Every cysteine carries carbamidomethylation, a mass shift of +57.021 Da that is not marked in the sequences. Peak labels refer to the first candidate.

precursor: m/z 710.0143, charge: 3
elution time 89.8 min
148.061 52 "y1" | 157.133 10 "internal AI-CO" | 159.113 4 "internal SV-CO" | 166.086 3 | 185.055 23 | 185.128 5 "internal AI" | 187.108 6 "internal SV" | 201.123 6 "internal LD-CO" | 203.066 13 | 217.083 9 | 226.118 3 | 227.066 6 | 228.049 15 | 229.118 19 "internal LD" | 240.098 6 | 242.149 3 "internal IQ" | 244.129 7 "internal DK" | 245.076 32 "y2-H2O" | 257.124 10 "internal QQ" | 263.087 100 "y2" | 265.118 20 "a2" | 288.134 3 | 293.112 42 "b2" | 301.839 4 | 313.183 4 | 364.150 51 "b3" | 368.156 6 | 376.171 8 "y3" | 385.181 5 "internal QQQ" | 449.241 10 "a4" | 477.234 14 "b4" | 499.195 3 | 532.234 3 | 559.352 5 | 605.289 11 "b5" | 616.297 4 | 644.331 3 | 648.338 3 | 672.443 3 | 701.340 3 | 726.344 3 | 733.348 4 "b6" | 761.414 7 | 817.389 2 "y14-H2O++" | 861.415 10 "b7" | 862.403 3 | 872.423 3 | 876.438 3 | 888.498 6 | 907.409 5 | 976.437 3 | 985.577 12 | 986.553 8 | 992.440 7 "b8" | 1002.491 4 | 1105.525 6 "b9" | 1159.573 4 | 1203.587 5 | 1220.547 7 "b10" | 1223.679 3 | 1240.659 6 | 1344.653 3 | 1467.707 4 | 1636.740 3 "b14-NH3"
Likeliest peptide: YEAIQQQMLDKFASVIDE, 99%
Monoisotopic mass: 2127.0194 Da
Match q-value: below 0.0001
Source protein: V-type proton ATPase catalytic subunit A (SMACR_07533, A0A8S8ZUJ3)
Position in protein: 813-830
Precursor neutral mass: 2127.021 Da

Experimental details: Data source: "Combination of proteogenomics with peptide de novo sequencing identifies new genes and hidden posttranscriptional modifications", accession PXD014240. Organism(s): Sordaria macrospora. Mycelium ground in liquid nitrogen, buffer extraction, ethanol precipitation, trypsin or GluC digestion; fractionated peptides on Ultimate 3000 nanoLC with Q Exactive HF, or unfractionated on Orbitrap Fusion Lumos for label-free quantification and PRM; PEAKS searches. Sample conditions: strain: R19027 (wild type); genotype: wild type; genome: PRJNA391581; material: mycelium; time: 7 days; medium: BMM liquid medium; method: trypsin digestion, pH 8. The protease here was trypsin.